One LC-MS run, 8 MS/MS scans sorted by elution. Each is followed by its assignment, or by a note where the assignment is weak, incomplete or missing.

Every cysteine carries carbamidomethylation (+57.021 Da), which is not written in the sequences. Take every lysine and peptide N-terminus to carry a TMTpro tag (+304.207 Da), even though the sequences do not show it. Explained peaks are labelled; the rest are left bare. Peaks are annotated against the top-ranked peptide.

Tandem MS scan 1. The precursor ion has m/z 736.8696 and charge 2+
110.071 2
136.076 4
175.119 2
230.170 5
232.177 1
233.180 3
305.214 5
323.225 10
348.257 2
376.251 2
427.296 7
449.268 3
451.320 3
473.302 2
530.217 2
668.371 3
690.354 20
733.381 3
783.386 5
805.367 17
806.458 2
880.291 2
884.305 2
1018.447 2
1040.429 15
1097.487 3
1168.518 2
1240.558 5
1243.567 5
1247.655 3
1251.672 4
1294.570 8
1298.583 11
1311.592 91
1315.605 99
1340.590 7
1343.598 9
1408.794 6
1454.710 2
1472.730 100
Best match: no peptide assigned

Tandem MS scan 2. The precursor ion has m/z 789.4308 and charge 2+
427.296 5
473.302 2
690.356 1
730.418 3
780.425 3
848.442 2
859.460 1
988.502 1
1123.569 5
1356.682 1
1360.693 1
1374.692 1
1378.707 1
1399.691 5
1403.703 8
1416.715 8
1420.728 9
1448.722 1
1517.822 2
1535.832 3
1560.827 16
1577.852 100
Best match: unidentified

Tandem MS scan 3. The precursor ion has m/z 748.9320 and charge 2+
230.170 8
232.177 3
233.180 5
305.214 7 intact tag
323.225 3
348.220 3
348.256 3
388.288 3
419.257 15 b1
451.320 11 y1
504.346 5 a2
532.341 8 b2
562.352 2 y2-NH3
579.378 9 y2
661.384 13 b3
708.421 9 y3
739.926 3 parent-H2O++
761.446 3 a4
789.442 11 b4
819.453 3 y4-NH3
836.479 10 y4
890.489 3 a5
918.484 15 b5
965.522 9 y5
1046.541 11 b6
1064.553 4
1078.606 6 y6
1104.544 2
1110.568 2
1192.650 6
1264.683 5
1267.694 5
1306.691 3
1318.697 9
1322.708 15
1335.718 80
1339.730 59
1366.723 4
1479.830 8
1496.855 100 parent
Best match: NIEQEQK
Confidence in the match: 99%
Calculated monoisotopic mass: 1495.8492 Da | Taxon: Rattus norvegicus | Order taken from the database: none

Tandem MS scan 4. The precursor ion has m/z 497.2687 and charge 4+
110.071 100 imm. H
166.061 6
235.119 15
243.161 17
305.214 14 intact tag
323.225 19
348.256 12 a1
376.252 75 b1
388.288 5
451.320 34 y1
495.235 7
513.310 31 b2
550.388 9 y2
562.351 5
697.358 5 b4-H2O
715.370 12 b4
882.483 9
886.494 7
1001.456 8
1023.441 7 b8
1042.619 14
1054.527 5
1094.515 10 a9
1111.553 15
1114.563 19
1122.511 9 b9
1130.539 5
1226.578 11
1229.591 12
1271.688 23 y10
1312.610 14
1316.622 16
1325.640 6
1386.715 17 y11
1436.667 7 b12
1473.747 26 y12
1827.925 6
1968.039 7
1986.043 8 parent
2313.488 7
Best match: AHSDGGDGVVSQVK, carrying a sodium ion in place of a proton (+21.982 Da) at an undetermined site
Confidence in the match: 90%
Taxon: Rattus norvegicus

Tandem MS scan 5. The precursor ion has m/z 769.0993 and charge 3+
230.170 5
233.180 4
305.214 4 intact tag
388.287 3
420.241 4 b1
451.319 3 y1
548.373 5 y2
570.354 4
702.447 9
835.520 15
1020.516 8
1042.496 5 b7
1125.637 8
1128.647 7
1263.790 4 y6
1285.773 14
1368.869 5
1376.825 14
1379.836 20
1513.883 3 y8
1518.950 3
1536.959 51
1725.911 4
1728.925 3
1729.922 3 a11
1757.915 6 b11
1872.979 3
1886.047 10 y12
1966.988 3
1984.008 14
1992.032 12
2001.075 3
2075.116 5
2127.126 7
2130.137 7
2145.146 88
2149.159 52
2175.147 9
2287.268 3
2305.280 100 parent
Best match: DTAAELDKGPEPK plus a sodium ion in place of a proton (+21.982 Da), site not determined
Confidence in the match: 40%

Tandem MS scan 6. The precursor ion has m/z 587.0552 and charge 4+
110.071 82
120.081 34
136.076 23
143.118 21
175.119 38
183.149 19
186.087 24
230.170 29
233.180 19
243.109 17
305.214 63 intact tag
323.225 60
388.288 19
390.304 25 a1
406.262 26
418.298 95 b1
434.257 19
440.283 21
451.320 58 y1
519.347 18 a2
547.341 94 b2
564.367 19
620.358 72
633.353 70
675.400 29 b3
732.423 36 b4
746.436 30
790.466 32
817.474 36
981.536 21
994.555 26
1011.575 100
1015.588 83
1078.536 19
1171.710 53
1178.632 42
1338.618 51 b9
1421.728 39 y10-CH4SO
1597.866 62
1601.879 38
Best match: LEQGQPIDDLM[+15.9949]PAQK and a calcium ion in place of two protons (+37.947 Da), position not fixed by the fragments
Confidence in the match: 25%
Other contenders: LEQGQPIDDLMP[+15.9949]AQK with a calcium ion in place of two protons (+37.947 Da); the site is not settled 10%
Too few site-determining ions to place the modification firmly.

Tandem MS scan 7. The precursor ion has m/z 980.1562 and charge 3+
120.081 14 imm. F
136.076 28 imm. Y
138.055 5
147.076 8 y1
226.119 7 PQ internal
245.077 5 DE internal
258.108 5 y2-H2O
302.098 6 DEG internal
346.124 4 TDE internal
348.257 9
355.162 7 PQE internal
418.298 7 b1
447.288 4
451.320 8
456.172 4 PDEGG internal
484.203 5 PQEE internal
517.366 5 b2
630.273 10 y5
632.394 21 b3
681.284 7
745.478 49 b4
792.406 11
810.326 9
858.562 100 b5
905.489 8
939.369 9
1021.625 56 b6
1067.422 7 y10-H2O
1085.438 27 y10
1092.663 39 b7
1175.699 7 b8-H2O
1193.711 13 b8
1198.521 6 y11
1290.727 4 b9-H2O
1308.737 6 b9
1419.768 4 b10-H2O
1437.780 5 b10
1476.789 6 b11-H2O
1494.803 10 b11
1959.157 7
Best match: IVDILYATDEGFVIPDEGGPQEEQ
Confidence in the match: 99%
Calculated monoisotopic mass: 2937.4456 Da | Taxon: Rattus norvegicus | Order taken from the database: F12-V13, P15-G19, P20-E23

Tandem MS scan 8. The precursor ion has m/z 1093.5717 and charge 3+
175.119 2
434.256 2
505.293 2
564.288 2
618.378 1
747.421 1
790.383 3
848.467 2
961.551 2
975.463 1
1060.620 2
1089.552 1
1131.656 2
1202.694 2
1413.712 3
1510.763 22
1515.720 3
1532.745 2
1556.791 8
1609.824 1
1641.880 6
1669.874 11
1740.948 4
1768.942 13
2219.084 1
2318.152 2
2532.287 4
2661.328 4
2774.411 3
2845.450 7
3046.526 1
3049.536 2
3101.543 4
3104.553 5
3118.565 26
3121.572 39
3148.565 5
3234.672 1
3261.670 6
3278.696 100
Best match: unidentified

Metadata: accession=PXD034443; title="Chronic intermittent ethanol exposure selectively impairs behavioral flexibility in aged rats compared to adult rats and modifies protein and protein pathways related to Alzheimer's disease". The sample under study is from Rattus norvegicus. Conditions of this sample: material: hippocampus; time: aged (70 weeks old at start); tmt mix: ethanol gavage and water gavage rats; fraction: 19. Digestion enzyme: trypsin. MS/MS acquired on Q Exactive HF.